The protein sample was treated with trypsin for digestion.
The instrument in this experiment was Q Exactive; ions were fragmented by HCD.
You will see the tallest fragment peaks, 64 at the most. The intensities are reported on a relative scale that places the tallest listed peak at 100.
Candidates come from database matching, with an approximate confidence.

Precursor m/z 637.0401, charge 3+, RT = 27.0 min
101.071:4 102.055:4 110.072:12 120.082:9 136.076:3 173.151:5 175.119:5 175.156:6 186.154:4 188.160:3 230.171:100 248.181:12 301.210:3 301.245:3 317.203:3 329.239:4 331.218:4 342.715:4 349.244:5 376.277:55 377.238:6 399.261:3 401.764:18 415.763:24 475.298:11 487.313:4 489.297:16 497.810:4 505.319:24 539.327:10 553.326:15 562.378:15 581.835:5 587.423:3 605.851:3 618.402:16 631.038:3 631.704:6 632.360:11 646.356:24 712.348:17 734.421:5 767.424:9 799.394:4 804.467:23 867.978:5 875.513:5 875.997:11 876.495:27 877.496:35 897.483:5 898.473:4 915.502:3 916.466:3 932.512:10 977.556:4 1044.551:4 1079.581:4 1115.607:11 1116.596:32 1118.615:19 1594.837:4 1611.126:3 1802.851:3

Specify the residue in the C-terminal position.
Lysine, K.

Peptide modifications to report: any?
Yes. Modification entry: a TMT 6/10/11-plex tag on the N-terminus, a TMT 6/10/11-plex tag on K1 and a TMT 6/10/11-plex tag on K10.

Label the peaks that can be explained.
y1 = 376.277, y2 = 505.319, y3 = 618.402, y5 = 804.467, y6 = 932.512, y7 = 1079.581, b1 = 587.423, b3++ = 415.763, b4++ = 489.297, b5++ = 553.326, b6++ = 581.835, b7++ = 646.356, b9++ = 767.424, y2-H2O = 487.313, y6-NH3 = 915.502, prec-H2O+++ = 631.038, imm Q = 101.071, imm E = 102.055, imm F = 120.082, cleaved tag = 230.171

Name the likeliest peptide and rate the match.
1) [TMT6plex]-K[TMT6plex]NEFQGELEK[TMT6plex] | 0.99

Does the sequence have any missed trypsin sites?
1 found, after K1.

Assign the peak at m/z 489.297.
The peak at m/z 489.297 is b4++: the first 4 residues (KNEF), charge 2+.

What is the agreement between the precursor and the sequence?
The error is +3.1 ppm relative to the theoretical m/z of 637.0381.

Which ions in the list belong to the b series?
b1, b3, b4, b5, b6, b7 and b9.